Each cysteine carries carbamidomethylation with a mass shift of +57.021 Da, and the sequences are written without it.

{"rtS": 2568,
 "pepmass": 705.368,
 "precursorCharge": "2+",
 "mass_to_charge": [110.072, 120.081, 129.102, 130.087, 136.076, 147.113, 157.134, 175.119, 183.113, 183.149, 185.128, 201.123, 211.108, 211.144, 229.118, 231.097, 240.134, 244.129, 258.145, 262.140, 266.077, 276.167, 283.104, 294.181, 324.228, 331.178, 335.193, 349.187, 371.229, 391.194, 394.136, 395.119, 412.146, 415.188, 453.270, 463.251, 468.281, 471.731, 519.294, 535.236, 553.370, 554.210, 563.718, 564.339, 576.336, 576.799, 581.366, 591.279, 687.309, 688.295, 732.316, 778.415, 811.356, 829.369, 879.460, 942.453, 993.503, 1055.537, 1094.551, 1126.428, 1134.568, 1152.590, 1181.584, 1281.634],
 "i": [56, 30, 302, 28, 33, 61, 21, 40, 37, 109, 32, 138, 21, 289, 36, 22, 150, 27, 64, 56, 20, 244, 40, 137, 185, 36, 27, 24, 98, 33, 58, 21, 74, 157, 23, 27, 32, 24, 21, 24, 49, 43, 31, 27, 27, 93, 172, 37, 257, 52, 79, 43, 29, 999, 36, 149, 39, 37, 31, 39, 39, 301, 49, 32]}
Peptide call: KEPLLPPEDDTR - high
Chemical formula: C61H100N16O22
Calculated monoisotopic mass: 1408.7198 Da
Protein match: Cadherin-1 (CDH1, P12830)
Location: 738-749
Precursor neutral mass: 1408.721 Da
Residues the ladder does not order: P7-D9
Ion assignments: 175.119: y1, 183.149: internal-PL-CO, 211.144: internal-PL, 240.134: b2-H2O, 258.145: b2, 276.167: y2, 324.228: internal-PLL, 391.194: y3, 415.188: y7²⁺, 453.270: internal-EPLL, 468.281: b4, 471.731: y8²⁺, 553.370: a5, 554.210: internal-PPEDD, 564.339: b5-NH3, 576.799: y10²⁺, 581.366: b5, 732.316: y6, 811.356: y7-H2O, 829.369: y7, 942.453: y8, 1055.537: y9, 1134.568: b10, 1152.590: y10, 1281.634: y11

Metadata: Taxon: Homo sapiens. Conditions of this sample: material: saliva; clinical group: healthy; fraction: 1. The method of fragmentation was HCD.